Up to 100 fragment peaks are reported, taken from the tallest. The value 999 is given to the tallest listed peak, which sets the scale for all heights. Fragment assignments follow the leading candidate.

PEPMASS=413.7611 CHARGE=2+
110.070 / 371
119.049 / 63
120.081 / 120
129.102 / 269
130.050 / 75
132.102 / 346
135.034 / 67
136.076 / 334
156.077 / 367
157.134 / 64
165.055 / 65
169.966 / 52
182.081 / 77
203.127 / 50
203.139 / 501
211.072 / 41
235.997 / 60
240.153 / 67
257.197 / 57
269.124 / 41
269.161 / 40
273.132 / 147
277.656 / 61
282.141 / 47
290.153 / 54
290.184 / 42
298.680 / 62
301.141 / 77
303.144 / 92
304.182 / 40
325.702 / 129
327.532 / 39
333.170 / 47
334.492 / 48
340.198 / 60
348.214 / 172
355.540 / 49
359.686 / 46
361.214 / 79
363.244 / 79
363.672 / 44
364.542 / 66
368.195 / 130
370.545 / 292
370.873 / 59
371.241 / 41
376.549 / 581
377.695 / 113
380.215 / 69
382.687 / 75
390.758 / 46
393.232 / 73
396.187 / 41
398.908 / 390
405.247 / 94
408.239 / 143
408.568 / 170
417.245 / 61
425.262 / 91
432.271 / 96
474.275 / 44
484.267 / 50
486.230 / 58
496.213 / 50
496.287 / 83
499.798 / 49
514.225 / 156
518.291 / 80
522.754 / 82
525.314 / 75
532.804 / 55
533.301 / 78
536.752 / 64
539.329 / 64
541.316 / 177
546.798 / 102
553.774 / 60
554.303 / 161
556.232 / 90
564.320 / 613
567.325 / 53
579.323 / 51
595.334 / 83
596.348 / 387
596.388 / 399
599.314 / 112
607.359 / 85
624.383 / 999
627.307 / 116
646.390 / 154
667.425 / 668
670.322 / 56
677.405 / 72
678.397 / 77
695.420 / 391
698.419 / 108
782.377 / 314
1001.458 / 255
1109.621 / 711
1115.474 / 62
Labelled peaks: 132.102 y1 | 203.139 y2 | 698.419 y8 | 257.197 b2 | 371.241 b4 | 525.314 b6 | 624.383 b7 | 695.420 b8 | 348.214 b8++ | 607.359 b7-NH3 | 304.182 b7-NH3++ | 677.405 b8-H2O | 678.397 b8-NH3 | 596.388 a7 | 667.425 a8 | 405.247 prec-NH3++ | 269.124 int GGPG | 340.198 int KGGP
Top hit: KKGGPGVAL (prob. 0.99)
Molecular formula: C37H67N11O10; Theoretical neutral mass: 825.5072 Da; Error: +0.5 ppm; Share of listed intensity explained: 29%; Backbone bonds with an ion: 6 of 8; Measured neutral mass: 825.508 Da; Residues whose order the peaks leave open: P5-G6
Likely also present: YRFKKRTEL, 3+, precursor 414.24. Ions: 518.291 y4 | 595.334 b4 | 646.390 y5 | 1109.621 b8

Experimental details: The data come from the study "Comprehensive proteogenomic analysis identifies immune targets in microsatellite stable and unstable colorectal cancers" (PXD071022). Organism of origin: Homo sapiens. The experiment did not involve protease digestion of the sample. Note that the instrument was Orbitrap Ascend.